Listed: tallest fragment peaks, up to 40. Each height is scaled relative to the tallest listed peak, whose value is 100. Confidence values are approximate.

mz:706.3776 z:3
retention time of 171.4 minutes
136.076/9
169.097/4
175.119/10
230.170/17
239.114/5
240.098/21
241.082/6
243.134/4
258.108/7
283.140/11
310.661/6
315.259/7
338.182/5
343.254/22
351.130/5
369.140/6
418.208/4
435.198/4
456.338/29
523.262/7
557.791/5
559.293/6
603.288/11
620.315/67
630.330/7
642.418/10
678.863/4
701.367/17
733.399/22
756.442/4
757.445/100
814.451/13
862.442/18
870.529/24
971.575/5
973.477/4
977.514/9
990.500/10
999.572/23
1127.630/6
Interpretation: [+229.1629]-LLWDLEQQELPANYR
Probability correct: 99%
Theoretical neutral mass: 2116.1156 Da
Species: Homo sapiens
Observed mass: 2116.111 Da
Residues whose order the peaks leave open: A12-N13
Annotation:
mz,ion
136.076,immonium Y
169.097,internal PA
175.119,y_1
230.170,tag ion
240.098,internal EQ-H2O
243.134,internal LE
258.108,internal EQ
283.140,internal PAN
310.661,y_5(2+)
315.259,a_1
338.182,y_2
343.254,b_1
435.198,y_3-NH3
456.338,b_2
523.262,y_4
603.288,y_5-NH3
620.315,y_5
642.418,b_3
733.399,y_6
757.445,b_4
862.442,y_7
870.529,b_5
971.575,a_6
973.477,y_8-NH3
990.500,y_8
999.572,b_6
1127.630,b_7

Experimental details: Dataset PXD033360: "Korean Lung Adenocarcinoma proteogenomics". Source species: Homo sapiens. Experimental condition: material: lung tissue; clinical group: never-smoker lung adenocarcinoma without EGFR or ALK alteration; extract: tryptic peptides, high-pH reversed-phase fraction, global proteome; fraction: 4. Protease for the digest: trypsin. Instrument: Q Exactive, HCD.